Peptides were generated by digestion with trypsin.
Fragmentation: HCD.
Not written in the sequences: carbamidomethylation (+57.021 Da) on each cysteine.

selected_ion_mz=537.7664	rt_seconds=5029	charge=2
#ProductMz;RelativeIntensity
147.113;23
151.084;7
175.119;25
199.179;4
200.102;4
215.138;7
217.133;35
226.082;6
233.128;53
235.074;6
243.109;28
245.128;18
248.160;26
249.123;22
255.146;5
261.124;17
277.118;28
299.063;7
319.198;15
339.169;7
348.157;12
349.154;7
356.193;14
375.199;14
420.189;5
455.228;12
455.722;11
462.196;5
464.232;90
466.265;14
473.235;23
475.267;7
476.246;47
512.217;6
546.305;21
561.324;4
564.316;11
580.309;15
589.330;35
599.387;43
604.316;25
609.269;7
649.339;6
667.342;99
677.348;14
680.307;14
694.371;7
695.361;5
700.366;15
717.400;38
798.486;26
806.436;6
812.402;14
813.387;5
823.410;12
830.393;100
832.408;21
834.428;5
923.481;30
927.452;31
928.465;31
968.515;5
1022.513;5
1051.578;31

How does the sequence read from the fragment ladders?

Converting the precursor at m/z 537.7664 (2+) to neutral mass gives 1073.518 Da.

y series | from C-terminus | start H2O + H+ (19.018):
y1 147.113: +128.095 = K
y2 248.160: +101.047 = T
y3 319.198: +71.038 = A
y4 466.265: +147.067 = F
y5 580.309: +114.044 = N
y6 667.342: +87.033 = S
y8 927.452: +260.110 = a gap (could be L/I + M(+15.99), or P + Y, in either order)
From the final y ion to the full peptide (MH+): 147.07 = F

b ladder, read from the N-terminal end, beginning with a proton (1.007):
b2 245.128: +244.121 = a gap (could be F + P, or L/I + M, in either order)
b(n) 609.269: +364.141 = an unresolved gap

From b 245.128, y 927.452 and the neutral mass: 97.05 = P
From b 245.128, y 667.342 and the neutral mass: 163.06 = Y

The matching sequence is FPYSNFATK, which has a calculated mass of 1073.518 Da.

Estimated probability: 99%
Peak annotations:
* 147.113 = y1
* 248.160 = y2
* 319.198 = y3
* 466.265 = y4
* 580.309 = y5
* 667.342 = y6
* 927.452 = y8
* 464.232 = y8 2+
* 245.128 = b2
* 609.269 = b5
* 812.402 = y7-H2O
* 813.387 = y7-NH3
* 455.228 = y8-H2O 2+
* 455.722 = y8-NH3 2+
* 217.133 = a2
* 233.128 = internal-PY-CO
* 261.124 = internal-PY
* 348.157 = internal-PYS
* 420.189 = internal-SNFA
* 462.196 = internal-PYSN
* 512.217 = internal-YSNF
* 680.307 = internal-PYSNFA
Likely interfering peptide: EILHAMQAQITAER (3+), giving y1 175.119, y3 375.199, y4 476.246, b5 564.316, y5 589.330, b7 823.410, b9 1022.513